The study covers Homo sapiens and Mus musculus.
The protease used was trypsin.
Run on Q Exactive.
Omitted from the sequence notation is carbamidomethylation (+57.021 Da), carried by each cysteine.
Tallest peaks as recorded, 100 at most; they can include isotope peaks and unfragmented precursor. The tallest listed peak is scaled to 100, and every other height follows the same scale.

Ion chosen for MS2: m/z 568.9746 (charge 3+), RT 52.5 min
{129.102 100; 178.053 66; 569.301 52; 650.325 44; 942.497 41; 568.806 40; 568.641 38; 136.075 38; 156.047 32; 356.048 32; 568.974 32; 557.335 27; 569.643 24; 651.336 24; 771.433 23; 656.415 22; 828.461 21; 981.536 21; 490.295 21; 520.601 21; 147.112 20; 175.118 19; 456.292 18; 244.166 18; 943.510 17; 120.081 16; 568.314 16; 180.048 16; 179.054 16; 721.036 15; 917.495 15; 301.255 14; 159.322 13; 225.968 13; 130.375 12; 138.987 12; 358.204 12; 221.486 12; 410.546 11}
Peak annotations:
  147.11 y1
  490.30 y5
  650.33 y6
  456.29 b4
  557.34 b5
  656.42 b6
  771.43 b7
  828.46 b8
  942.50 b9
  129.10 y1-H2O
  568.97 precursor³⁺
Top candidate: SRVITVDGNICTGKGK, 99%
Mods: only the fixed ones
Calculated monoisotopic mass: 1703.8989 Da
Explained intensity: 37%
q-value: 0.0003
Protein: NADH dehydrogenase [ubiquinone] 1 alpha subcomplex subunit 10, mitochondrial (NDUFA10, O95299)
Location: 57-72
Taxon: Homo sapiens
Neutral mass: 1703.902 Da